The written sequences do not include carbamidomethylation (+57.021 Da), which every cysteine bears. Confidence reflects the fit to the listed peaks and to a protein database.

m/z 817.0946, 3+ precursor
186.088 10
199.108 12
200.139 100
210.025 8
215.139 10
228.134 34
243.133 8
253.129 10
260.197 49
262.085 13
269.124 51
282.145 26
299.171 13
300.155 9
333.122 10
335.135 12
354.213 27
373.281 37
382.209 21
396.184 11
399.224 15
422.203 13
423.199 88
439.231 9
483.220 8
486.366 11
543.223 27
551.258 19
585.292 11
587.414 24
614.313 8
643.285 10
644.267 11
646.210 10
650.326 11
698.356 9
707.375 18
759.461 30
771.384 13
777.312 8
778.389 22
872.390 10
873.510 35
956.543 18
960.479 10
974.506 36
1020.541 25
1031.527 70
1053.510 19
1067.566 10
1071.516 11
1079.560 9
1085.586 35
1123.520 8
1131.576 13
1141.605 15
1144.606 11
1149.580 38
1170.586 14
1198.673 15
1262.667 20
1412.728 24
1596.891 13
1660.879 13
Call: QVANM(ox)TKPTTVIEM(ox)NGDTIIIK
Est. probability: 99%
PTMs: oxidation on M5 and oxidation on M14 | Calculated mass: 2448.2604 Da | Error: +0.6 ppm | Bond coverage: 12 of 21 | Observed mass: 2448.262 Da | Residues the ladder does not order: Q1-V2, N4-K7, P8-V11, G16-D17, I21-K22
Annotation:
186.088 10 AN internal
199.108 12 PT internal
200.139 100 a2
210.025 8 ?
215.139 10 TI internal
228.134 34 b2
243.133 8 IE internal
253.129 10 ?
260.197 49 y2
262.085 13 NM(ox) internal
269.124 51 ?
282.145 26 b3-NH3
299.171 13 b3
300.155 9 PTT internal
333.122 10 ANM(ox) internal
335.135 12 ?
354.213 27 ?
373.281 37 y3
382.209 21 ?
396.184 11 b4-NH3
399.224 15 PTTV internal
422.203 13 ?
423.199 88 ?
439.231 9 ?
483.220 8 ?
486.366 11 y4
543.223 27 b5-NH3
551.258 19 ?
585.292 11 ?
587.414 24 y5
614.313 8 ?
643.285 10 b6-H2O
644.267 11 b6-NH3
646.210 10 ?
650.326 11 ?
698.356 9 ?
707.375 18 ?
759.461 30 y7
771.384 13 b7-H2O
777.312 8 ?
778.389 22 ?
872.390 10 ?
873.510 35 y8
956.543 18 y9-CH4SO
960.479 10 ?
974.506 36 ?
1020.541 25 y9
1031.527 70 ?
1053.510 19 ?
1067.566 10 ?
1071.516 11 b10-NH3
1079.560 9 ?
1085.586 35 y10-CH4SO
1123.520 8 ?
1131.576 13 y10-H2O
1141.605 15 ?
1144.606 11 ?
1149.580 38 y10
1170.586 14 b11-NH3
1198.673 15 y11-CH4SO
1262.667 20 y11
1412.728 24 ?
1596.891 13 y15-CH4SO
1660.879 13 y15

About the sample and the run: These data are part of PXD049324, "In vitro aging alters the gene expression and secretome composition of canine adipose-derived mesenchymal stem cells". organism=Canis lupus familiaris. The sample: strain: adipose-derived mesenchymal stem cells; material: secretome (conditioned culture medium); health: healthy donor; medium: serum-free DMEM low glucose, 48 h; extract: TCA/deoxycholate protein precipitation, trypsin digest. The protease here was trypsin. What were the spectra measured on? Q Exactive Plus.